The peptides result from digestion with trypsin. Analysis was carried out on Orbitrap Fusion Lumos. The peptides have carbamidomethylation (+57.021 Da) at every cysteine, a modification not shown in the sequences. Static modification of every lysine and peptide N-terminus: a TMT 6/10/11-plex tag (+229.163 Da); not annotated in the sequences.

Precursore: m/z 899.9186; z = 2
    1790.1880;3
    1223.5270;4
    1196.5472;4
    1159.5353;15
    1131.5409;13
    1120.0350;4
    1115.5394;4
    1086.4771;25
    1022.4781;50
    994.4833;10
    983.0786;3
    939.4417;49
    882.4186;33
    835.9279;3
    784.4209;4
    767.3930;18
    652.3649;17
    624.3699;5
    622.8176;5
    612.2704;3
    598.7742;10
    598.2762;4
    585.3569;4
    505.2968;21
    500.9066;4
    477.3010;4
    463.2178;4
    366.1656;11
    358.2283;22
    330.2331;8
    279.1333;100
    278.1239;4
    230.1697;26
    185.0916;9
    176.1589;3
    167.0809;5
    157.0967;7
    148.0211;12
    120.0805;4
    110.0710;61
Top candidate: QFFDDGM(+15.99)HLPSPY
Estimated confidence: very strong
Elemental formula: C80[13C]4H116N17[15N]O24S
Mass error: -0.5 ppm
Share of listed intensity explained: 84%
Backbone bonds with an ion: 11 of 12
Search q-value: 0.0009
What each peak is:
    1790.1880;3 = n/a
    1223.5270;4 = b8+
    1196.5472;4 = n/a
    1159.5353;15 = b8-CH4SO+
    1131.5409;13 = n/a
    1120.0350;4 = n/a
    1115.5394;4 = n/a
    1086.4771;25 = b7+
    1022.4781;50 = b7-CH4SO+
    994.4833;10 = n/a
    983.0786;3 = n/a
    939.4417;49 = b6+
    882.4186;33 = b5+
    835.9279;3 = n/a
    784.4209;4 = n/a
    767.3930;18 = b4+
    652.3649;17 = b3+
    624.3699;5 = a3+
    622.8176;5 = n/a
    612.2704;3 = b8++
    598.7742;10 = n/a
    598.2762;4 = n/a
    585.3569;4 = n/a
    505.2968;21 = b2+
    500.9066;4 = n/a
    477.3010;4 = a2+
    463.2178;4 = y4+
    366.1656;11 = y3+
    358.2283;22 = b1+
    330.2331;8 = a1+
    279.1333;100 = y2+
    278.1239;4 = n/a
    230.1697;26 = intact tag
    185.0916;9 = PS internal
    176.1589;3 = n/a
    167.0809;5 = PS-H2O internal
    157.0967;7 = PS-CO internal
    148.0211;12 = n/a
    120.0805;4 = imm F
    110.0710;61 = imm H